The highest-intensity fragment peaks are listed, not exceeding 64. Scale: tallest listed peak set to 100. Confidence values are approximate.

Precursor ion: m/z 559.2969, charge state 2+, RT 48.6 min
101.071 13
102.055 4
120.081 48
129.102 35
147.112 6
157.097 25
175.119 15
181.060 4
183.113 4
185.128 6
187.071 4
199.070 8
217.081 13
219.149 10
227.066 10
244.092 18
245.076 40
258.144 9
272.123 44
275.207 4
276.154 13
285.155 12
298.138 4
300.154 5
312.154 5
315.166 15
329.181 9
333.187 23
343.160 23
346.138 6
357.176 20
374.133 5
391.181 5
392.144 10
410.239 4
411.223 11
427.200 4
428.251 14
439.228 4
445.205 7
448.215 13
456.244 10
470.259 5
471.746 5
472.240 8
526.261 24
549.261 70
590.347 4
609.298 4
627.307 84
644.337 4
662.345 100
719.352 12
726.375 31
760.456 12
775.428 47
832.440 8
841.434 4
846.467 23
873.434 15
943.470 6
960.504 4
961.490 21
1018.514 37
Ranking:
#1 VGDALLTDSAR, 99%
PTMs: none
Formula: C46H80N14O18
Calculated mass: 1116.5775 Da
Precursor mass error: +1.6 ppm
Share of listed intensity explained: 57%
Bond coverage: 9 of 10
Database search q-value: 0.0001
Protein match: Uncharacterized protein (AXG93_3903s1030, A0A176VSN3)
Stretches of unproven order: S9-A10
Matched peaks:
m/z 129.102: a2
m/z 157.097: b2
m/z 175.119: y1
m/z 185.128: int. AL
m/z 187.071: int. DA
m/z 199.070: int. TD-H2O
m/z 217.081: int. TD
m/z 244.092: int. GDA
m/z 272.123: b3
m/z 300.154: int. DAL
m/z 315.166: a4
m/z 333.187: y3
m/z 343.160: b4
m/z 357.176: int. GDAL
m/z 428.251: a5
m/z 448.215: y4
m/z 456.244: b5
m/z 472.240: y9-H2O++
m/z 549.261: y5
m/z 644.337: y6-H2O
m/z 662.345: y6
m/z 775.428: y7
m/z 846.467: y8
m/z 943.470: b10
m/z 961.490: y9
m/z 1018.514: y10
Probable co-eluting peptide: EDFVTSTYR [z=2] - b2 245.076, b3 392.144, y3 439.228, y4 526.261, y5 627.307, y6 726.375

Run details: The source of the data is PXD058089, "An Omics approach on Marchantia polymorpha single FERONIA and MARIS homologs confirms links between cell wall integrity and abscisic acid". Sample from Marchantia polymorpha. Recorded for this sample: run type: fraction series; material: thallus with rhizoids; pooled conditions: Tak-1, Tak-2, Mpfer-1, Mpmri-1; extract: strong cation exchange fractionation; fraction: SCX fraction 5. For digestion, trypsin was used. Mass spectrometer Q Exactive Plus, fragmentation HCD.